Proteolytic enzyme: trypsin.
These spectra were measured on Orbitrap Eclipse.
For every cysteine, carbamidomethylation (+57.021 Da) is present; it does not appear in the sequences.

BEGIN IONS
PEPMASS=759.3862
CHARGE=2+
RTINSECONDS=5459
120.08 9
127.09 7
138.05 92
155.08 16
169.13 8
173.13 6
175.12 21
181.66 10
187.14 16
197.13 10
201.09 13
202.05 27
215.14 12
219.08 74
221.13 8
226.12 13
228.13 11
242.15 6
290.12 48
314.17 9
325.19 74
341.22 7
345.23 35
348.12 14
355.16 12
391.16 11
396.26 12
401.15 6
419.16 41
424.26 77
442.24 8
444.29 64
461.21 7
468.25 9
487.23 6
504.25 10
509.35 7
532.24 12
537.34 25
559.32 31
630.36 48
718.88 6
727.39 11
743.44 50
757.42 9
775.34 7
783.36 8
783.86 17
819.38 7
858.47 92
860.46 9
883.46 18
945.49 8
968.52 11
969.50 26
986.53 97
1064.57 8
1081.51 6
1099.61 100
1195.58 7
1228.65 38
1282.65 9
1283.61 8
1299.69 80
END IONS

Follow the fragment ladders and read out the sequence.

Precursor: m/z 759.3862; charge: 2+; neutral mass: 1516.758 Da.

Beginning at water plus a proton (19.018), read the y ions from the C-terminus:
y1 175.12: +156.10 = R
y3 345.23: +170.11 = a gap consistent with A + V, or G + L/I
y4 444.29: +99.06 = V
y5 559.32: +115.03 = D
y6 630.36: +71.04 = A
y7 743.44: +113.08 = L/I
y8 858.47: +115.03 = D
y9 986.53: +128.06 = Q
y10 1099.61: +113.08 = L/I
y11 1228.65: +129.04 = E
y12 1299.69: +71.04 = A
Last y -> MH+ (whole peptide): 218.08 = a gap consistent with A + M(+15.99), or M + S

b ladder from the N-terminus, baseline proton = 1.007:
b2 219.08: +218.07 = a gap consistent with A + M(+15.99), or M + S
b3 290.12: +71.04 = A
b4 419.16: +129.04 = E
b5 532.24: +113.08 = L/I

So far the sequence reads <gap 218.07>AELQDLADV<gap 170.11>R, with masses in place of the unread parts. L stands for leucine or isoleucine, which have the same mass.

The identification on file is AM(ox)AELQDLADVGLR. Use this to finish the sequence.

Gap 218.07 -> AM(ox) (218.073)
Gap 170.11 -> GL (170.106)
Peptide mass: 1516.756 Da (calculated).

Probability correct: 99%
Assignments: b2-CH4SO at 155.08 | y1 at 175.12 | internal AE at 201.09 | b2 at 219.08 | b3-CH4SO at 226.12 | internal LQ at 242.15 | b3 at 290.12 | internal AEL at 314.17 | y3 at 345.23 | internal M(ox)AE at 348.12 | b4-CH4SO at 355.16 | a4 at 391.16 | b4-H2O at 401.15 | b4 at 419.16 | y4 at 444.29 | internal M(ox)AEL at 461.21 | b5-CH4SO at 468.25 | a5 at 504.25 | b5 at 532.24 | y5 at 559.32 | y6 at 630.36 | p-CH4SO^2 at 727.39 | y7 at 743.44 | y8 at 858.47 | y9-H2O at 968.52 | y9-NH3 at 969.50 | y9 at 986.53 | y10 at 1099.61 | y11 at 1228.65 | y12 at 1299.69